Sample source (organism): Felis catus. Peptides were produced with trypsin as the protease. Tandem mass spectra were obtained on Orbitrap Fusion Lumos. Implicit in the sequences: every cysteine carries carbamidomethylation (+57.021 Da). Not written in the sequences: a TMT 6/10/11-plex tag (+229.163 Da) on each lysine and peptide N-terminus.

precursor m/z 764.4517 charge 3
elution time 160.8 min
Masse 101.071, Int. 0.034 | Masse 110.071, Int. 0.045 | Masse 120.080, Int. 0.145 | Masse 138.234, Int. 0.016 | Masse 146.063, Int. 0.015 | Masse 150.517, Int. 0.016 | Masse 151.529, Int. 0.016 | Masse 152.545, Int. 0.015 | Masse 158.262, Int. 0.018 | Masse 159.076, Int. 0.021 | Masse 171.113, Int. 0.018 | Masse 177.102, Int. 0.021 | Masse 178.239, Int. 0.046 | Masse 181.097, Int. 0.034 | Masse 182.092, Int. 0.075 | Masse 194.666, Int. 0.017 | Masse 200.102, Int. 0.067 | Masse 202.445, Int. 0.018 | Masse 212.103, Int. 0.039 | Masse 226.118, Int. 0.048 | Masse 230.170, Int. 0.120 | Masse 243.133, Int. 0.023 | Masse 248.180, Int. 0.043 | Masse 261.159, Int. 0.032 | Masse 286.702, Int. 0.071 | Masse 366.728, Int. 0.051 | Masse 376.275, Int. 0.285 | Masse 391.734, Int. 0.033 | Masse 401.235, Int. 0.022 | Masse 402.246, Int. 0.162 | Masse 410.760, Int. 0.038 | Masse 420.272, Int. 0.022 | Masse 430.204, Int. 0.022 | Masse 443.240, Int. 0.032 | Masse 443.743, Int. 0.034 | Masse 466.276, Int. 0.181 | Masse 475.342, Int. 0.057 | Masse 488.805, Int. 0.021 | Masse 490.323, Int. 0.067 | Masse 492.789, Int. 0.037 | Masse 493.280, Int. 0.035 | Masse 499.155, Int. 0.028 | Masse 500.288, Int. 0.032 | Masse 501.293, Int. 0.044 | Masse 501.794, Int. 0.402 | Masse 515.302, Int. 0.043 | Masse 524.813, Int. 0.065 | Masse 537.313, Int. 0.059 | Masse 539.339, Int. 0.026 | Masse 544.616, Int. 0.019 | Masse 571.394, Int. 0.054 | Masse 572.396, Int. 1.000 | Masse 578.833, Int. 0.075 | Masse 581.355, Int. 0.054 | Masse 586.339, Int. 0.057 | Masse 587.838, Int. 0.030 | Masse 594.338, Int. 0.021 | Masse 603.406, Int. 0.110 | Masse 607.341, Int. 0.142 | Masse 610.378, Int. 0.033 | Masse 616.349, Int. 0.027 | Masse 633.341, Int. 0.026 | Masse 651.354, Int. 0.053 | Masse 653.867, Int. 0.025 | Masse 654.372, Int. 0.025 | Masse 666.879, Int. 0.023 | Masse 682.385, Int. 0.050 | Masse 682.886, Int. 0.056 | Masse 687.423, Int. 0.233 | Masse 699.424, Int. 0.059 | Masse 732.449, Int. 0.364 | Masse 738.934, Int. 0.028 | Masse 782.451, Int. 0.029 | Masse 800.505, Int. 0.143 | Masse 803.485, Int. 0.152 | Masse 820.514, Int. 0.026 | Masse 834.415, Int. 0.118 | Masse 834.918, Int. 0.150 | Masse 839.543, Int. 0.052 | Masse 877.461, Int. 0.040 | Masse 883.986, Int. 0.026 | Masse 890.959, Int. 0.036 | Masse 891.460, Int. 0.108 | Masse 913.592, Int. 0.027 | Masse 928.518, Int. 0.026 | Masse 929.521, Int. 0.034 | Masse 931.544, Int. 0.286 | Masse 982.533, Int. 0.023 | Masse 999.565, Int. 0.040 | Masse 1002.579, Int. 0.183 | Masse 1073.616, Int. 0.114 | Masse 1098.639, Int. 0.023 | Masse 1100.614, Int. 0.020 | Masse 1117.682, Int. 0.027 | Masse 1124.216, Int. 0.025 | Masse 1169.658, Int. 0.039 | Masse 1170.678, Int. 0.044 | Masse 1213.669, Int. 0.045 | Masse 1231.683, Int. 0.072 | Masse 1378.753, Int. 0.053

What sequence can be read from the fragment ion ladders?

With m/z 764.4517 and charge 3+, the precursor has a neutral mass of 2290.333 Da.

From a start of water plus a proton (19.018), the y ions read from the C-terminal end:
y1 376.275: +357.257 = K(+229.16)
y2 475.342: +99.067 = V
y3 572.396: +97.054 = P
y4 687.423: +115.027 = D
y5 800.505: +113.082 = L/I
y6 913.592: +113.087 = L/I
y8 1117.682: +204.090 = perhaps F + G (order unknown)
What is left from the last y ion to MH+: 1173.66 = a gap (residues unknown)

b series, reading in from the N-terminus, initial value a proton (1.007):
b2 490.323: +489.316 = perhaps F + L/I, after taking off the terminal +229.16 (order unknown)
b3 603.406: +113.083 = L/I
b4 732.449: +129.043 = E
b5 803.485: +71.036 = A
b6 931.544: +128.059 = Q
b7 1002.579: +71.035 = A
b8 1073.616: +71.037 = A
b10 1231.683: +158.067 = perhaps A + S, or G + T (order unknown)
b11 1378.753: +147.070 = F

Given the precursor mass, the b ion at 1073.616 and the y ion at 1117.682 break bonds that are 101.05 apart: T
Given the precursor mass, the b ion at 1231.683 and the y ion at 1117.682 break bonds that are 57.02 apart: G

Putting the steps together: {489.316}LEAQAATGFLLDPVK. This is not a full sequence. Read L as L or I.

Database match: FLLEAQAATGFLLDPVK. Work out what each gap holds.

(tmt)-FL weighs 489.315, for the gap of 489.316.
Peptide mass: 2290.334 Da (calculated).

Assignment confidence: almost certain, 99%
Matched peaks: immonium Q (101.071), immonium F (120.080), internal TG (159.076), internal AQ (200.102), tag ion (230.170), internal LE (243.133), internal FL (261.159), y3++ (286.702), y1 (376.275), y2 (475.342), b2 (490.323), y3 (572.396), b3 (603.406), y4 (687.423), b4 (732.449), y5 (800.505), b5 (803.485), y6 (913.592), b6 (931.544), b7 (1002.579), b8 (1073.616), y8 (1117.682), b10-H2O (1213.669), b10 (1231.683), b11 (1378.753)